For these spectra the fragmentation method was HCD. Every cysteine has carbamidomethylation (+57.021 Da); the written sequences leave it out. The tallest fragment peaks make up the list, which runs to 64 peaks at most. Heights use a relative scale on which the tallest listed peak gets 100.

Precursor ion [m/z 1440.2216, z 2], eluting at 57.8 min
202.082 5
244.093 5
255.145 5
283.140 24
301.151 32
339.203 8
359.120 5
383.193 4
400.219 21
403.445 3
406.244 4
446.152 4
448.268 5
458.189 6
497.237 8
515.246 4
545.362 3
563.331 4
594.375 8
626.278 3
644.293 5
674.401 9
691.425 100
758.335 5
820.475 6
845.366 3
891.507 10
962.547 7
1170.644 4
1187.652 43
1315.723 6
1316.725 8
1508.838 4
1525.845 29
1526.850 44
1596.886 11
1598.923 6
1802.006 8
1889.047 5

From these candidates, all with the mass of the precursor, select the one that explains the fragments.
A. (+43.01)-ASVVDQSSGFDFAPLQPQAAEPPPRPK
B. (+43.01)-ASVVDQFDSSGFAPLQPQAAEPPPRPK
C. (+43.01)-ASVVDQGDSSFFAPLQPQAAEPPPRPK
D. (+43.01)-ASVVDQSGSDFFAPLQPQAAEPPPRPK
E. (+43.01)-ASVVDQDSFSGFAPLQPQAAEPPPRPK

E fits best. Matched fragment ions of the b and y series: 13 for A, 13 for B, 13 for C, 13 for D and 15 for E.

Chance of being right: 99%
Peak labels:
* 202.082 = b2
* 244.093 = internal-DQ
* 283.140 = b3-H2O
* 301.151 = b3
* 339.203 = internal-PLQ
* 359.120 = internal-DQD
* 400.219 = b4
* 446.152 = internal-DQDS
* 448.268 = internal-PPPR
* 458.189 = internal-VDQD
* 497.237 = b5-H2O
* 515.246 = b5
* 594.375 = y5
* 626.278 = b6-NH3
* 674.401 = y6-NH3
* 691.425 = y6
* 758.335 = b7
* 820.475 = y7
* 845.366 = b8
* 891.507 = y8
* 962.547 = y9
* 1170.644 = y11-NH3
* 1187.652 = y11
* 1315.723 = y12
* 1316.725 = y12 13C
* 1508.838 = y14-NH3
* 1525.845 = y14
* 1526.850 = y14 13C
* 1596.886 = y15